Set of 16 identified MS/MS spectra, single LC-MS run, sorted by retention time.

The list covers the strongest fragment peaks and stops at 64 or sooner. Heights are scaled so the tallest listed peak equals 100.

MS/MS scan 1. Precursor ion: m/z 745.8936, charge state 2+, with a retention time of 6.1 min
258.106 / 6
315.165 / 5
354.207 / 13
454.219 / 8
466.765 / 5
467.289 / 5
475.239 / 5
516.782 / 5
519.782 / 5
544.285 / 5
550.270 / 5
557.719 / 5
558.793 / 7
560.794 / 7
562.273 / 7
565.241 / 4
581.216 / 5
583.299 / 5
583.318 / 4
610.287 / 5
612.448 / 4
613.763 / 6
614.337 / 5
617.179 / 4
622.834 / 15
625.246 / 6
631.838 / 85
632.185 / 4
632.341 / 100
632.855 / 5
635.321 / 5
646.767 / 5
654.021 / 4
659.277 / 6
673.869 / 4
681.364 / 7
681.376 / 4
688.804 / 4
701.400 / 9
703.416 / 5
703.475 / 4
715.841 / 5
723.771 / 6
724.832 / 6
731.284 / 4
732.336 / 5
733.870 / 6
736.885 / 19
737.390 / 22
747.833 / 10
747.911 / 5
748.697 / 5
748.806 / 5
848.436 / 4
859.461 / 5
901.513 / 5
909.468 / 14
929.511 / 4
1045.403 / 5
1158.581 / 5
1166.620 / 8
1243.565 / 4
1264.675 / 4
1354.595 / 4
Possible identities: {"EVPGAKPHISAAEGK": "probable"}
Intensity explained: 57%
Observed mass: 1489.773 Da
Marked peaks:
258.106	internal-AEG
315.165	y_3-H2O+
354.207	internal-PGAK
454.219	b_5+
475.239	y_5+
544.285	b_11++
562.273	y_6+
583.318	y_12++
622.834	y_13-H2O++
631.838	y_13++
632.341	y_13++ iso1
635.321	b_13-H2O++
681.376	y_14++
736.885	precursor-H2O++
737.390	precursor-NH3++
901.513	a_9+
909.468	y_9+
929.511	b_9+

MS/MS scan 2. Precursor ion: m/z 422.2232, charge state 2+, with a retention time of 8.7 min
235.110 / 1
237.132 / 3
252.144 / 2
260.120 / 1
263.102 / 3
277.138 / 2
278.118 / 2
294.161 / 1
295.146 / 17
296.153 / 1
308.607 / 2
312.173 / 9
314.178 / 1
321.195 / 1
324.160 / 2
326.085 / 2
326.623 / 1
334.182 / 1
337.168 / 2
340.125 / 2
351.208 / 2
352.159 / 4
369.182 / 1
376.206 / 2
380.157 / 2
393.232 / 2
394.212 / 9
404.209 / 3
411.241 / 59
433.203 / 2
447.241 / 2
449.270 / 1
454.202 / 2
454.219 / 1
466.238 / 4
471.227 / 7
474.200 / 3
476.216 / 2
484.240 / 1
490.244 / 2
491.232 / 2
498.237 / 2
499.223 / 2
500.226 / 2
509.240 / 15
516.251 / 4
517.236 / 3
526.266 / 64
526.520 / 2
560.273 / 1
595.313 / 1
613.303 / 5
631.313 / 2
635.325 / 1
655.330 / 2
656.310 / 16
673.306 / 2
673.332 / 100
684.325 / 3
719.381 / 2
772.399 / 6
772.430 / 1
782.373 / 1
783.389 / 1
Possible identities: {"AVFDVHR": "confident"}
Intensity explained: 76%
Observed mass: 842.432 Da
Marked peaks:
237.132	internal-VH
294.161	y_2-H2O+
295.146	y_2-NH3+
312.173	y_2+
337.168	y_5++
352.159	internal-DVH
393.232	y_3-H2O+
394.212	y_3-NH3+
411.241	y_3+
433.203	b_4+
499.223	internal-FDVH
509.240	y_4-NH3+
526.266	y_4+
656.310	y_5-NH3+
673.332	y_5+
772.399	y_6+

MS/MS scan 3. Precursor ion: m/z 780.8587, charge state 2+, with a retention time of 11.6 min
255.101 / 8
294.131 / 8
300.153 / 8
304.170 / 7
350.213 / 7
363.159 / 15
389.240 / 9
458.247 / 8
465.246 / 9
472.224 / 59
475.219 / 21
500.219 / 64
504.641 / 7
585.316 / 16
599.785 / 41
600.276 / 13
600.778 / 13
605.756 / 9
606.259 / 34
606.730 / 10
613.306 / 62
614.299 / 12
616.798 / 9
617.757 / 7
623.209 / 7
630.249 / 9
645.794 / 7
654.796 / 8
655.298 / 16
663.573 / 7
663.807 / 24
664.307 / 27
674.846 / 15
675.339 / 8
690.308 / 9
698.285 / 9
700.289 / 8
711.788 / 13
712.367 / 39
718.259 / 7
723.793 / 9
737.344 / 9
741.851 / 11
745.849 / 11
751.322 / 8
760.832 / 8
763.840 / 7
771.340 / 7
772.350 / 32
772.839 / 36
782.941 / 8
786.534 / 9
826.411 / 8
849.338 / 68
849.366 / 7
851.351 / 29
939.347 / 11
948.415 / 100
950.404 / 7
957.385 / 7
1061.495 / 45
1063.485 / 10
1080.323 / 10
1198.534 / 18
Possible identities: {"AYQHIVNEMGENR": "confident"}
Intensity explained: 60%
Observed mass: 1559.703 Da
Marked peaks:
350.213	internal-HIV
363.159	b_3+
472.224	a_4+
475.219	y_4+
500.219	b_4+
599.785	y_10++
606.259	y_5+
613.306	b_5+
654.796	y_11-H2O++
655.298	y_11-NH3++
663.807	y_11++
664.307	y_11++ iso1
712.367	b_6+
772.350	precursor-NH3++
826.411	b_7+
849.338	y_7+
948.415	y_8+
1061.495	y_9+
1198.534	y_10+

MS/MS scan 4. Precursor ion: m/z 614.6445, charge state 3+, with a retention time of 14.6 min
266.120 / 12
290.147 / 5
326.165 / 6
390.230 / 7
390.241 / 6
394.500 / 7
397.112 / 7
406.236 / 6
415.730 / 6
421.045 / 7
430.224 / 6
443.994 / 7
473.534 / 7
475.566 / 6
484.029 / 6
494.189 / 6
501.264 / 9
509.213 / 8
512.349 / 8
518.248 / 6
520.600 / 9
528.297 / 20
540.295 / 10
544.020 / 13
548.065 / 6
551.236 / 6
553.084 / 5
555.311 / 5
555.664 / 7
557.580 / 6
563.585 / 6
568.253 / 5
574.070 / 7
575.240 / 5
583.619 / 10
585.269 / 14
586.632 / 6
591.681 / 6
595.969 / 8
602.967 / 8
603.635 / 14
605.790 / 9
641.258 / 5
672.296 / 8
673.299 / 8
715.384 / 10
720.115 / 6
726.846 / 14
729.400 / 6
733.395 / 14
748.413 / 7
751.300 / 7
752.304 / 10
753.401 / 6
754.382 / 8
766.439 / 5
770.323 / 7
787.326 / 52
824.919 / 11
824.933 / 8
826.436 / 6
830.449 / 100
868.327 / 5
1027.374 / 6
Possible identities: {"GHAAFTSDPKPTIEVSGK": "probable"}
Intensity explained: 47%
Observed mass: 1840.912 Da
Marked peaks:
266.120	b_3+
290.147	internal-AAF
390.230	y_4+
415.730	y_8++
501.264	y_5-H2O+
528.297	y_10++
540.295	internal-PTIEV
585.269	b_6+
605.790	b_12++
672.296	b_7+
715.384	y_7-H2O+
726.846	b_14++
733.395	y_7+
753.401	y_14++
787.326	b_8+
830.449	y_8+

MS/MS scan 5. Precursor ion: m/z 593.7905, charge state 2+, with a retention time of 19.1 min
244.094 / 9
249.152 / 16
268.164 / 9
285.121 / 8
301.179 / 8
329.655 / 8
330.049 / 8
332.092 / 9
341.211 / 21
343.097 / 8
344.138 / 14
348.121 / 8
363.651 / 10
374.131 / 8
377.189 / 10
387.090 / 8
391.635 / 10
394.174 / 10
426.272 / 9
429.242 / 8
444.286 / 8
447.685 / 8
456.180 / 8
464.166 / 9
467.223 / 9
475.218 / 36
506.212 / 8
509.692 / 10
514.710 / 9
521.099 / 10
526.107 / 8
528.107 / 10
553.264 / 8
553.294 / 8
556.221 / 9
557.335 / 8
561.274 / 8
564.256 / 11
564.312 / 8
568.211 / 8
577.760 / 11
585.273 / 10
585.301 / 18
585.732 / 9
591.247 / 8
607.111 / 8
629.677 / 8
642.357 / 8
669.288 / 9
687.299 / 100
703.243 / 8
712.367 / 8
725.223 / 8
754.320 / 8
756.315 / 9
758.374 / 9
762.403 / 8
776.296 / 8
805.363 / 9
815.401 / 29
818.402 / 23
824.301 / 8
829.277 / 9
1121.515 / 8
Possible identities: {"(-17.03)-QFIKPDGENR": "probable"}
Intensity explained: 26%
Observed mass: 1185.566 Da
Marked peaks:
475.218	y_4+
585.273	precursor-NH3++
669.288	y_6-H2O+
687.299	y_6+
712.367	b_6+
815.401	y_7+

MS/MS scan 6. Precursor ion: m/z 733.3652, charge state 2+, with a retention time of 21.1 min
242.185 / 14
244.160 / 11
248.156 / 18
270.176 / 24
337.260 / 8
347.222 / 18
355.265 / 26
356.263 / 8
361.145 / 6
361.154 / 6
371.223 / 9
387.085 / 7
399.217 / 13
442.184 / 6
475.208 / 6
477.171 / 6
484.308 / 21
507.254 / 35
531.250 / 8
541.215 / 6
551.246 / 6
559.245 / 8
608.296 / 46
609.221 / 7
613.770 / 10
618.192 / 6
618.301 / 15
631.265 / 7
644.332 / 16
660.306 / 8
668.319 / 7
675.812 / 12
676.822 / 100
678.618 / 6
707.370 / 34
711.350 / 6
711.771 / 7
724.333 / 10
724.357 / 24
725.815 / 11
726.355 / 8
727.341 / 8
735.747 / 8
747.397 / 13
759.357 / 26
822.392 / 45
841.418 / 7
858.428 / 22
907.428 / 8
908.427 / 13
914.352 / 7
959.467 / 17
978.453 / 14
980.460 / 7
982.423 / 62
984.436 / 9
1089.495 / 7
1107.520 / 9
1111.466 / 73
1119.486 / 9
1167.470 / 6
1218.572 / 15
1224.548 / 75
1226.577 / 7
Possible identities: {"LKLEC(+57.02)DVTC(+57.02)VTK": "confident"}
Intensity explained: 68%
Observed mass: 1464.716 Da
Marked peaks:
242.185	b_2+
248.156	y_2+
337.260	b_3-H2O+
347.222	y_3+
355.265	b_3+
371.223	internal-KLE
484.308	b_4+
507.254	y_4+
531.250	internal-KLEC(+57.02)
551.246	b_9-H2O++
608.296	y_5+
644.332	b_5+
660.306	b_11++
668.319	y_11-NH3++
676.822	y_11++
707.370	y_6+
724.357	precursor-H2O++
759.357	b_6+
822.392	y_7+
858.428	b_7+
959.467	b_8+
982.423	y_8+
1111.466	y_9+
1218.572	b_10+
1224.548	y_10+

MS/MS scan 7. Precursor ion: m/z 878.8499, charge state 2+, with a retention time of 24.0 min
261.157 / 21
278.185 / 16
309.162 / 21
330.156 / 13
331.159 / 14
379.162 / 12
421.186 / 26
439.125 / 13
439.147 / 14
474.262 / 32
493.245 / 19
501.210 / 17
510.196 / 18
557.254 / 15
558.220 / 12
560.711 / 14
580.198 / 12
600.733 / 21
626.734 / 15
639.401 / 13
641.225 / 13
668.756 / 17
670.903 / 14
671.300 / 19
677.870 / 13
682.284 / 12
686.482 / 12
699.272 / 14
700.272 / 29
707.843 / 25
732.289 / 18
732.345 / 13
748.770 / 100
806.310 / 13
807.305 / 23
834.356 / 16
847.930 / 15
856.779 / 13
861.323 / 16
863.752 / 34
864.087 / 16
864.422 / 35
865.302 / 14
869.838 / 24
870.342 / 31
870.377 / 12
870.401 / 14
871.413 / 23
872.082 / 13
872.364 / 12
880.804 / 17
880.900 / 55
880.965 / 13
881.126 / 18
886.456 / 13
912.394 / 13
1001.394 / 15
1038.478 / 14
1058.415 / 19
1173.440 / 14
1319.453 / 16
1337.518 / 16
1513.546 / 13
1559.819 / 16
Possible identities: {"FIC(+57.02)YDGDC(+57.02)HDLDAR": "probable"}
Intensity explained: 28%
Observed mass: 1755.685 Da
Marked peaks:
261.157	b_2+
421.186	b_3+
439.125	internal-C(+57.02)YD
474.262	y_4+
501.210	y_8++
668.756	y_11++
699.272	b_5+
748.770	y_12++
869.838	precursor-H2O++
870.342	precursor-NH3++
1001.394	y_8+
1058.415	y_9+
1173.440	y_10+

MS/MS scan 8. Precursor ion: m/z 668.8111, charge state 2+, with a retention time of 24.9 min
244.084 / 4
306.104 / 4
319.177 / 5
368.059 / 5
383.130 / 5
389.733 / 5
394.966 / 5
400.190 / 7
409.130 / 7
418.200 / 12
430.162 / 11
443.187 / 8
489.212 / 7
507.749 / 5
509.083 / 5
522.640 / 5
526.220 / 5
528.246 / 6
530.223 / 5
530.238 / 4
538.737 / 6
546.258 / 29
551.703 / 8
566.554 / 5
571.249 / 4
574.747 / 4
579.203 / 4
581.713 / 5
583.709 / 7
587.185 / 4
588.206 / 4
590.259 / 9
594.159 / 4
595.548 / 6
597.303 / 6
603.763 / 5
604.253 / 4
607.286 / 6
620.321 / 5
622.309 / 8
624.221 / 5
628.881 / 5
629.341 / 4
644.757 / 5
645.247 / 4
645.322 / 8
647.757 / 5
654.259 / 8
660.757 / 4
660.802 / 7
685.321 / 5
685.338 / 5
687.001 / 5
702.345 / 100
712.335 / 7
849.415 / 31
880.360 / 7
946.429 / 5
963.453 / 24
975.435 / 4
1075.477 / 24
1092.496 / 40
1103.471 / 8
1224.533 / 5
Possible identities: {"LMENFGVQENR": "confident"}
Intensity explained: 51%
Observed mass: 1335.608 Da
Marked peaks:
400.190	y_3-H2O+
418.200	y_3+
528.246	y_4-H2O+
546.258	y_4+
603.763	y_10-NH3++
645.322	y_5+
685.321	y_6-NH3+
702.345	y_6+
849.415	y_7+
946.429	y_8-NH3+
963.453	y_8+
1075.477	y_9-NH3+
1092.496	y_9+

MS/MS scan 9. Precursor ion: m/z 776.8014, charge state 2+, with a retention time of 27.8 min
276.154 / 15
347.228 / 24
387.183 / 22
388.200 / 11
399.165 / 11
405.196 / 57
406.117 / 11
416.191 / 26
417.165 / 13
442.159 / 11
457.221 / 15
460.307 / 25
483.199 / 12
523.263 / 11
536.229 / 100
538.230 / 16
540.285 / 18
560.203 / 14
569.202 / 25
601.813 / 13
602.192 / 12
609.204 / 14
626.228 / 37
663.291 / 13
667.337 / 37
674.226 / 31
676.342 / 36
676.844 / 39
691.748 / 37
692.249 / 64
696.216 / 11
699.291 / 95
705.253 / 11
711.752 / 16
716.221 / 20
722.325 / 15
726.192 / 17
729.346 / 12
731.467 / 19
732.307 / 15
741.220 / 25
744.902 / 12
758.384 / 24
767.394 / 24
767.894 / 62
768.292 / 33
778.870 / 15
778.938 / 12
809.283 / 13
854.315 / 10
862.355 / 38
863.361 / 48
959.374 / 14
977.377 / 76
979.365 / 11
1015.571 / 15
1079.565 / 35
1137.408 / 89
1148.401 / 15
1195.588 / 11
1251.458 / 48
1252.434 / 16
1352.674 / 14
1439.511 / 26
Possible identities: {"IGMNC(+57.02)DYYMEEK": "confident"}
Intensity explained: 50%
Observed mass: 1551.588 Da
Marked peaks:
276.154	y_2+
387.183	y_3-H2O+
399.165	b_4-NH3+
405.196	y_3+
406.117	internal-MNC(+57.02)
416.191	b_4+
536.229	y_4+
560.203	y_8-H2O++
569.202	y_8++
626.228	y_9++
674.226	b_6-NH3+
691.748	y_10++
699.291	y_5+
711.752	y_11-NH3++
768.292	precursor-NH3++
854.315	b_7+
862.355	y_6+
959.374	y_7-H2O+
977.377	y_7+
1137.408	y_8+
1148.401	b_9+
1251.458	y_9+
1439.511	y_11+

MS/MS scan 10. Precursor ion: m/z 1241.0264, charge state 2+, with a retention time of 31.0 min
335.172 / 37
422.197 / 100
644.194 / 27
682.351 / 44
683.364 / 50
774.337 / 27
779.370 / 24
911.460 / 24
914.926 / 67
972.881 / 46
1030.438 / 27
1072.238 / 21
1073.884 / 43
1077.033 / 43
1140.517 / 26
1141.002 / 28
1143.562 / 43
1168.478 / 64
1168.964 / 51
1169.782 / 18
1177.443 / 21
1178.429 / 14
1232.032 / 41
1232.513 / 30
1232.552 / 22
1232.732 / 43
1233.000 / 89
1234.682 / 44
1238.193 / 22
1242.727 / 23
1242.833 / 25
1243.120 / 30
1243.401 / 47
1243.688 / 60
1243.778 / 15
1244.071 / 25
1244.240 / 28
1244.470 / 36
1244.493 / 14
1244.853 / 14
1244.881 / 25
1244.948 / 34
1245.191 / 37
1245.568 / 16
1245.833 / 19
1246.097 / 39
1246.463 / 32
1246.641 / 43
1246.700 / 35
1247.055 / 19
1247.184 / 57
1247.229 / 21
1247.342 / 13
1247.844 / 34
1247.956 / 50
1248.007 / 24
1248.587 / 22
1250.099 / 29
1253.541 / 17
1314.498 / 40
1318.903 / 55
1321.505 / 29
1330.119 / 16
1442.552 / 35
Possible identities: {"SDKGEEQC(+57.02)QDHQELDFISGMK": "probable"}
Intensity explained: 15%
Observed mass: 2480.038 Da
Marked peaks:
335.172	y_3+
682.351	y_6+
774.337	b_7+
779.370	y_7-H2O+
1030.438	b_17++
1177.443	b_10+
1232.032	precursor-H2O++
1232.513	precursor-NH3++
1314.498	b_11+
1442.552	b_12+

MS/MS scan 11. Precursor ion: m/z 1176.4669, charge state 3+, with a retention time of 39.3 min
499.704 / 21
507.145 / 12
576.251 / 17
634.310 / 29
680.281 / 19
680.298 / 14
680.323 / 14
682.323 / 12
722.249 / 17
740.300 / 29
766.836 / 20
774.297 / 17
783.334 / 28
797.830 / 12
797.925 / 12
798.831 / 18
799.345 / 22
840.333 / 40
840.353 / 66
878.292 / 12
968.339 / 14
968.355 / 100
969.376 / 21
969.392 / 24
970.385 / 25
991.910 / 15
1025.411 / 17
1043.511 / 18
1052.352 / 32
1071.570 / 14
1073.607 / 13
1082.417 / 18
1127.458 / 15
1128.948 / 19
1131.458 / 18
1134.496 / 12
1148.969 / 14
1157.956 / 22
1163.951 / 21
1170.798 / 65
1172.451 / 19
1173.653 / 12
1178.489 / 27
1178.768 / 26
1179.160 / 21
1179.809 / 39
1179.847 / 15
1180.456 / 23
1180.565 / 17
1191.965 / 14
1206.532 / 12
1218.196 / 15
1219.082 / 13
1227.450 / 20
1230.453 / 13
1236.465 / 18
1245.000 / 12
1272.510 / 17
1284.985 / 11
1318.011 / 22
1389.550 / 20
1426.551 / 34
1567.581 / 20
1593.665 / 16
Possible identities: {"GFLC(+57.02)RPTQDEC(+57.02)DLPEYC(+57.02)DGSSAEC(+57.02)PADSYK": "probable"}
Intensity explained: 21%
Observed mass: 3526.379 Da
Marked peaks:
634.310	b_5+
680.323	y_6+
740.300	b_12++
840.353	y_7+
969.392	y_8+
1082.417	y_19++
1127.458	y_10+
1128.948	b_18++
1170.798	precursor-NH3+++
1191.965	b_20-H2O++

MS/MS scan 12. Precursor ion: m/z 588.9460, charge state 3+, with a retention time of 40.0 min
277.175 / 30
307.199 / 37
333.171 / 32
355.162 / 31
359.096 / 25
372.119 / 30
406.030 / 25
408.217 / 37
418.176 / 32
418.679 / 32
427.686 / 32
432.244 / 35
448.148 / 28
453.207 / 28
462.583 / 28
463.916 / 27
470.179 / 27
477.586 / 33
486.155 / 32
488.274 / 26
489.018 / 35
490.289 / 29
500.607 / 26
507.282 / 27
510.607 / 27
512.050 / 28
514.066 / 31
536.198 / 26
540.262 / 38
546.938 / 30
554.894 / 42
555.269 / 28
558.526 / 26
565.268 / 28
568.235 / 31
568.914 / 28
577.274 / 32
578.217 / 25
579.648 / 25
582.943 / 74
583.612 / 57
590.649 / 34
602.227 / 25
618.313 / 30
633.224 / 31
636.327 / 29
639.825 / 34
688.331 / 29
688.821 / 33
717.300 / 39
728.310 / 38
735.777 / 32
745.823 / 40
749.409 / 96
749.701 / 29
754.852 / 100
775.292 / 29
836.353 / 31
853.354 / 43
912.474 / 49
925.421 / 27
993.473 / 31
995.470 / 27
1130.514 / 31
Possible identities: {"EKDDIDHYLEVNFK": "probable"}
Intensity explained: 29%
Observed mass: 1763.816 Da
Marked peaks:
355.162	b_3-H2O+
408.217	y_3+
418.176	b_7-H2O++
418.679	b_7-NH3++
470.179	b_4-H2O+
507.282	y_4+
565.268	b_9++
582.943	precursor-H2O+++
618.313	y_5-H2O+
636.327	y_5+
688.331	y_11-NH3++
745.823	y_12-NH3++
749.409	y_6+
836.353	b_7-NH3+
853.354	b_7+
912.474	y_7+

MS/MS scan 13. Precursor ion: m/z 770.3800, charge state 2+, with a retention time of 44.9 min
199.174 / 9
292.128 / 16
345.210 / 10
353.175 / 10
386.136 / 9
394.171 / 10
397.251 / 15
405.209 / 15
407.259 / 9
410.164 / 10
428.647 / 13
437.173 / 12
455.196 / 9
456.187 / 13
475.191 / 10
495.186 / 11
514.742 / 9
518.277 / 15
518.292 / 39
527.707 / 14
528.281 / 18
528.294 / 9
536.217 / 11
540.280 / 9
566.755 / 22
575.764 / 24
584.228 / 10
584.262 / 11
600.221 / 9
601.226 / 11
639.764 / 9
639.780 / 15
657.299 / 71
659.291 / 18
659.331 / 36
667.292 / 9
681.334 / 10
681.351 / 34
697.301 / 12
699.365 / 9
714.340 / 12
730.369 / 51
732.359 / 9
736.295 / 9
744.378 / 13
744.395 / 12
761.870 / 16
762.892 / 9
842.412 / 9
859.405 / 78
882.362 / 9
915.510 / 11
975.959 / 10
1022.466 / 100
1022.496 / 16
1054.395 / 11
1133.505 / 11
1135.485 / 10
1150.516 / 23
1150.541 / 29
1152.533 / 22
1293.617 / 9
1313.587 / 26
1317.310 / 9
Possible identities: {"LLYQYEAMMHLK": "confident"}
Intensity explained: 54%
Observed mass: 1538.745 Da
Marked peaks:
292.128	internal-YQ
397.251	y_3+
405.209	internal-LYQ
495.186	internal-YEAM
518.292	b_4+
528.294	y_4+
566.755	y_9-H2O++
575.764	y_9++
584.228	internal-YQYE
657.299	y_10++
659.331	y_5+
681.351	b_5+
730.369	y_6+
761.870	precursor-NH3++
859.405	y_7+
1022.466	y_8+
1133.505	y_9-NH3+
1150.541	y_9+
1313.587	y_10+

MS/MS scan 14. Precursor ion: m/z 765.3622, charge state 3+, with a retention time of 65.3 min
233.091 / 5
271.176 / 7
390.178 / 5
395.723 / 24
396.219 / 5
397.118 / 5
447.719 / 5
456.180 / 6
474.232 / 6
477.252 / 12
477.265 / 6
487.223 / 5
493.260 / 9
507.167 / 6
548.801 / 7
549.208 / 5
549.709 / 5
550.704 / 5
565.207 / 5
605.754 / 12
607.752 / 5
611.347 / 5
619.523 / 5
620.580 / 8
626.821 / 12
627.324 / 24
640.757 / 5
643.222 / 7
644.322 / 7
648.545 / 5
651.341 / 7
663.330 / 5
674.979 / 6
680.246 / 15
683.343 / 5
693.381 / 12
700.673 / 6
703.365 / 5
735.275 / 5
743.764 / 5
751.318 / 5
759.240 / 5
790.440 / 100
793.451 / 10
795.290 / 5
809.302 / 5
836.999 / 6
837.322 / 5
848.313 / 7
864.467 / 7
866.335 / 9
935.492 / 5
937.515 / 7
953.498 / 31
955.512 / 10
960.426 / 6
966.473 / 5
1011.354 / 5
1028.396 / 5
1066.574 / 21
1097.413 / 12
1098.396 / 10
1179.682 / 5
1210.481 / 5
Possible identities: {"SNYGEEGGAYSLLYPTVFAQK": "probable"}
Intensity explained: 47%
Observed mass: 2293.065 Da
Marked peaks:
395.723	y_7++
477.252	y_8++
477.265	internal-YSLL
680.246	b_6+
693.381	y_6+
790.440	y_7+
848.313	b_9-NH3+
935.492	y_8-H2O+
953.498	y_8+
1011.354	b_10-NH3+
1028.396	b_10+
1066.574	y_9+
1097.413	b_11-H2O+
1098.396	b_11-NH3+
1179.682	y_10+
1210.481	b_12-H2O+

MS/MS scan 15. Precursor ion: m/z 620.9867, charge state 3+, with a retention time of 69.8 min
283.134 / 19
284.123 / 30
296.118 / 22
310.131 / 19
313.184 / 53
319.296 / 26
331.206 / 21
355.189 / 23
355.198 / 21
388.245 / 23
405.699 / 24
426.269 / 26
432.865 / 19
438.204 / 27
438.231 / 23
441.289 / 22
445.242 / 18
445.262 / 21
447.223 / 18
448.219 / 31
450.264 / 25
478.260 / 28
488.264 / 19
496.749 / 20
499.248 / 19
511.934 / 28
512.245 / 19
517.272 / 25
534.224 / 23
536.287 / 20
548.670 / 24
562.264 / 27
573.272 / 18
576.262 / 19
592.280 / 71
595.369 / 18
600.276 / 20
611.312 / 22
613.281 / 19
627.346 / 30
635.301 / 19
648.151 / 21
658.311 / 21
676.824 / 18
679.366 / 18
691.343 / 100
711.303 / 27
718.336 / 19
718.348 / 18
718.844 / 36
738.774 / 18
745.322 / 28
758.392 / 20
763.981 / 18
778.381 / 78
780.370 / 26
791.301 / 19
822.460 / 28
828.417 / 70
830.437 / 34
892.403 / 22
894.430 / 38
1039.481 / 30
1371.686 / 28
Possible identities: {"VVNLPADLFNSVM(+15.99)NVGR": "probable"}
Intensity explained: 33%
Observed mass: 1859.938 Da
Marked peaks:
284.123	internal-PAD
313.184	b_3+
331.206	y_3+
426.269	b_4+
438.204	y_8-NH3++
445.242	y_4+
447.223	internal-ADLF
592.280	y_5+
658.311	internal-PADLFN
691.343	y_6+
718.348	y_13++
778.381	y_7+
822.460	b_8+
1039.481	y_9+
1371.686	y_13-CH4SO+

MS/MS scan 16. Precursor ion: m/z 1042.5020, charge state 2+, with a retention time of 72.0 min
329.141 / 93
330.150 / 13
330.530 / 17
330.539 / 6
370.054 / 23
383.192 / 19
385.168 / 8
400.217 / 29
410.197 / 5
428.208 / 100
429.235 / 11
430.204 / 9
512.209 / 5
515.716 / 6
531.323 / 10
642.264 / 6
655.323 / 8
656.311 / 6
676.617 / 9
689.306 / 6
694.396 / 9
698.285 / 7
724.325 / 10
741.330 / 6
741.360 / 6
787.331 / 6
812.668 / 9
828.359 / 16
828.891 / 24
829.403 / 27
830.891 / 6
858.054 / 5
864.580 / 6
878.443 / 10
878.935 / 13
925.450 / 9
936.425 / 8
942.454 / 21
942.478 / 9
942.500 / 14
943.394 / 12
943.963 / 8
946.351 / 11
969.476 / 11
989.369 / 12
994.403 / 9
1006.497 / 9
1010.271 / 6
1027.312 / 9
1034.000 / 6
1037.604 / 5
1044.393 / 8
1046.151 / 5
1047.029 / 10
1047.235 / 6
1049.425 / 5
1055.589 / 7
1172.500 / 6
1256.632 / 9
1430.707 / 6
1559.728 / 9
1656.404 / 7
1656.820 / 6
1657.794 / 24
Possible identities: {"AEQVPESSDSLFTYLIER": "probable"}
Intensity explained: 43%
Observed mass: 2082.989 Da
Marked peaks:
329.141	b_3+
400.217	y_3-NH3+
410.197	b_4-H2O+
428.208	b_4+
724.325	b_7-NH3+
741.330	b_7+
828.359	b_8+
828.891	y_14++
878.443	y_15++
942.478	y_16++
943.394	b_9+
1034.000	precursor-NH3++
1256.632	y_10+
1430.707	y_12+
1559.728	y_13+
1656.820	y_14+

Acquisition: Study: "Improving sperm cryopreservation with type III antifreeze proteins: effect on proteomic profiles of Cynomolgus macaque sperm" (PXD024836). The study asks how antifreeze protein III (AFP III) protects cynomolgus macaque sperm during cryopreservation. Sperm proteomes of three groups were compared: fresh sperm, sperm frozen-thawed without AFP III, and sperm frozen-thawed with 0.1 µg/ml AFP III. Conditions of this sample: organism: Macaca fascicularis; material: sperm. The peptides come from proteins digested with trypsin. The spectra were recorded on timsTOF Pro.